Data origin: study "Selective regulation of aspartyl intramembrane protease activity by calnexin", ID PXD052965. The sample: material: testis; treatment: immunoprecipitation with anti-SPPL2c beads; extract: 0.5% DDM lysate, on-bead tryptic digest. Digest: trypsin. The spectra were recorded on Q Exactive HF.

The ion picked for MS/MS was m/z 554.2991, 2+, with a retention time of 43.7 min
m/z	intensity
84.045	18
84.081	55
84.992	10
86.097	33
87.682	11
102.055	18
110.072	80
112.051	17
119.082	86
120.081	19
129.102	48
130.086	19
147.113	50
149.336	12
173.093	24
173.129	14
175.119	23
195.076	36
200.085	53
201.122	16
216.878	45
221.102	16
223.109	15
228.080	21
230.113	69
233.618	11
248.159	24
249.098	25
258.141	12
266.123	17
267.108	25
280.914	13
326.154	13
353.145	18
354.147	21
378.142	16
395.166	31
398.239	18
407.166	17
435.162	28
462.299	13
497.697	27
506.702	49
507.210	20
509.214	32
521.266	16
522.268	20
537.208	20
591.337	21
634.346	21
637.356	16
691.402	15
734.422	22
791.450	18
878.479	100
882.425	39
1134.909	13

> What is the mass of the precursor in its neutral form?
1106.584 Da, calculated as (m/z − 1.00728) × 2.

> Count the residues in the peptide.
Number of residues: 10.

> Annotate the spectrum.
imm(E-H2O) at 84.045, imm(K-NH3) at 84.081, imm(L/I) at 86.097, imm(E) at 102.055, y1-H2O at 129.102, y1-NH3 at 130.086, y1 at 147.113, b2 at 230.113, y2 at 248.159, y4 at 462.299, y5 at 591.337, y7 at 791.450, y8 at 878.479

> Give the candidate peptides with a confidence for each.
TQSTVETLTK
Certainty: very high, 99%